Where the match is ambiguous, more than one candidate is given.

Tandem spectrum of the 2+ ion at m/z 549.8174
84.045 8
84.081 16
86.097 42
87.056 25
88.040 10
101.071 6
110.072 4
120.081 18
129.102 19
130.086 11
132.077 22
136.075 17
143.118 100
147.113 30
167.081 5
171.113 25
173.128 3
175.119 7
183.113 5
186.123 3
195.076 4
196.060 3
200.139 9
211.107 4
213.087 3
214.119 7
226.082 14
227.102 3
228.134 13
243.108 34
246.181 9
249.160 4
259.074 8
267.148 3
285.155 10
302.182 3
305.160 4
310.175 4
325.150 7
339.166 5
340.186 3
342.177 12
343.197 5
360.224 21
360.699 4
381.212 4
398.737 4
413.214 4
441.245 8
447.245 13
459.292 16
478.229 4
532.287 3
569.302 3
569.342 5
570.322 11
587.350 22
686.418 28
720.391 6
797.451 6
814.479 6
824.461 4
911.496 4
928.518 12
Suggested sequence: GINQVQVNVK
Confidence in the match: firm, 99%
Other candidates: none close
Modifications: none
Monoisotopic mass: 1097.6193 Da
Intensity explained: 72%
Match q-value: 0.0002
Matched peaks: y1 (147.113), y2 (246.181), y3 (360.224), y4 (459.292), y5 (587.350), y6 (686.418), y7 (814.479), y8 (928.518), b2 (171.113), b3 (285.155), b4 (413.214), y1-H2O (129.102), y1-NH3 (130.086), y3-NH3 (343.197), y5-NH3 (570.322), y7-NH3 (797.451), y8-NH3 (911.496), b3-H2O (267.148), a2 (143.118), int(VN-CO) (186.123), int(IN-CO) (200.139), int(VN) (214.119), int(IN) (228.134), int(NQ) (243.108), int(NQV) (342.177), int(VQVN) (441.245), Q-NH3 immonium (84.045), K-NH3 immonium (84.081), L/I immonium (86.097), N immonium (87.056), Q immonium (101.071)

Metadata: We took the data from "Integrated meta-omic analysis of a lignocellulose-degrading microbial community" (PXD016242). Sample details: organism: SEM1b microbial consortium (Ruminiclostridium thermocellum, Coprothermobacter proteolyticus, Methanothermobacter thermautotrophicus and others); material: cells from culture; medium: spruce cellulose medium; time: 13 h. Proteolysis: trypsin. Spectra were acquired by HCD fragmentation; the instrument was Q Exactive.